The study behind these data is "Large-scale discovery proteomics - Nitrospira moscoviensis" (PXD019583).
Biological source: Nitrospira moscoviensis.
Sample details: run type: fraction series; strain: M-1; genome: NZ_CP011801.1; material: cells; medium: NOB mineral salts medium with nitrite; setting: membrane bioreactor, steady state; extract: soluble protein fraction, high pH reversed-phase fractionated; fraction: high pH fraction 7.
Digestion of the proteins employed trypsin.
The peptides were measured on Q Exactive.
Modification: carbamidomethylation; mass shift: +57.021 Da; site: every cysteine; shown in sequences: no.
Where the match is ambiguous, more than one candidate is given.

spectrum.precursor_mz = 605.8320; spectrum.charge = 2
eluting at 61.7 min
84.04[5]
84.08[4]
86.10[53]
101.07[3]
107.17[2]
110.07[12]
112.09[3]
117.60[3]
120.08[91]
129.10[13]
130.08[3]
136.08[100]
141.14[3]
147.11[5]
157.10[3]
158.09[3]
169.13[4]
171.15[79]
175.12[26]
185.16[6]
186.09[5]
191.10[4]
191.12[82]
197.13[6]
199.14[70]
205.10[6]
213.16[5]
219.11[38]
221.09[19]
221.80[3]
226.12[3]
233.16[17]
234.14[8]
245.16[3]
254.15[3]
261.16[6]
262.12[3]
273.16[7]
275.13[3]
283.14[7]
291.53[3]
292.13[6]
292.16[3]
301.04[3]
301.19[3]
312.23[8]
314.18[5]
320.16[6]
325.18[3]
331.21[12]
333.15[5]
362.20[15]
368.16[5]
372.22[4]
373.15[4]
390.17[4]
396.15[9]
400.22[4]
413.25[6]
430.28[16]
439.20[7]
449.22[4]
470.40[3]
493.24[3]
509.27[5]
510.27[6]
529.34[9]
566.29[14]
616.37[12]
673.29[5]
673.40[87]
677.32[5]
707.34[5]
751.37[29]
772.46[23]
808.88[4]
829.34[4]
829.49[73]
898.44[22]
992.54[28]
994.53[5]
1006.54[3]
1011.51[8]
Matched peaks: 175.12 is y_1, 331.21 is y_3, 430.28 is y_4, 529.34 is y_5, 616.37 is y_6, 673.40 is y_7, 772.46 is y_8, 829.49 is y_9, 992.54 is y_10, 219.11 is b_2, 439.20 is b_4, 158.09 is y_1-NH3, 314.18 is y_3-NH3, 413.25 is y_4-NH3, 191.12 is a_2, 129.10 is internal GV-CO, 157.10 is internal GV, 221.09 is internal YG, 320.16 is internal YGV, 368.16 is internal FYG, 112.09 is immonium R-NH3, 120.08 is immonium F, 136.08 is immonium Y
Peptide call: AFYGVGSVVGVR (confidence 99%)
Modifications: none; Mass error: -1.0 ppm; Intensity explained: 55%; Bonds covered: 9 of 11; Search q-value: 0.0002; Organism: Nitrospira moscoviensis; Measured neutral mass: 1209.649 Da; Residues the ladder does not order: A1-F2, G10-V11
Further peaks fit a co-eluting peptide: VVLFGQGFGASK, charge 2, m/z 605.33; its peaks: 147.11 is y_1, 199.14 is b_2, 234.14 is y_2, 312.23 is b_3, 362.20 is y_4, 509.27 is y_5, 566.29 is y_6, 751.37 is y_8, 898.44 is y_9